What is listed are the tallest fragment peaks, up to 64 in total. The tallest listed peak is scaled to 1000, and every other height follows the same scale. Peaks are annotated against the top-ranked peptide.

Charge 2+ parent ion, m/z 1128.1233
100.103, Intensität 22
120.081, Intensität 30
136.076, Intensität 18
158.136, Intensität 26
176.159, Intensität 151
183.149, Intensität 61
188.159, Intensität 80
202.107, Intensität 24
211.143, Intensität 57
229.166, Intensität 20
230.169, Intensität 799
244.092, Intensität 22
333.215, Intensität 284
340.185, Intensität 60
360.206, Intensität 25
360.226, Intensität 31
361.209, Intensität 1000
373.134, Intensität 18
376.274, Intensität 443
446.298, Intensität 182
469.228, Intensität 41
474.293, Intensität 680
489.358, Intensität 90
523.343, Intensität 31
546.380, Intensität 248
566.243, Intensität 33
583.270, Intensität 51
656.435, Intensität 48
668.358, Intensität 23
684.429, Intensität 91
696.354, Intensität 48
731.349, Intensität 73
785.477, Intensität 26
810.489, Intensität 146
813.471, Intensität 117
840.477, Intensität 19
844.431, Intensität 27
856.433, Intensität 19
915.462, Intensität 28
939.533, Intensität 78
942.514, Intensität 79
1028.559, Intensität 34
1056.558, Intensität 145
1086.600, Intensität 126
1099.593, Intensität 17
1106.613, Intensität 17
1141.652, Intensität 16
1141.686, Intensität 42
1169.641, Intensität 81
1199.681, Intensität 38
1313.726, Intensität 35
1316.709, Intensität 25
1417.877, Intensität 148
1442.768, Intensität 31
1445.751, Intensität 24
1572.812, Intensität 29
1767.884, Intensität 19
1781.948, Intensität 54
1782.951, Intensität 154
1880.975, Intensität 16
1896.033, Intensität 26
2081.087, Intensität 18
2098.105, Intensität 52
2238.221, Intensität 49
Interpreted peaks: 120.081 F immonium; 136.076 Y immonium; 183.149 int. LP-CO; 211.143 int. LP; 230.169 intact tag; 244.092 int. EN; 333.215 a1; 340.185 int. PLE; 361.209 b1; 373.134 int. EEN; 376.274 y1; 446.298 a2; 469.228 int. PLEE; 474.293 b2; 489.358 y2; 546.380 y3; 583.270 int. PLEEN; 656.435 a4; 684.429 b4; 696.354 int. PLEENI; 785.477 a5; 810.489 y5; 813.471 b5; 939.533 y6; 942.514 b6; 1028.559 a7; 1056.558 b7; 1086.600 y7; 1141.652 a8; 1169.641 b8; 1199.681 y8; 1313.726 y9; 1316.709 b9; 1442.768 y10; 1445.751 b10; 1781.948 y13
Best hit: [TMT6plex]-MLPLEENIFETYGIK[TMT6plex]
Assignment confidence: secure
Formula: C99[13C]8H169N19[15N]2O29S
Calculated mass: 2254.2325 Da
Precursor error: -0.2 ppm
Matched intensity: 81%
Cleavages seen: 12 of 14
Species: Nematostella vectensis
Measured neutral mass: 2254.232 Da

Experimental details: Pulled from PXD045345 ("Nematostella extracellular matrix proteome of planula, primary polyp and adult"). In terms of species, the sample is from Nematostella vectensis. Sample details: material: decellularized mesoglea (extracellular matrix). The digesting enzyme was trypsin. The data come from Q Exactive.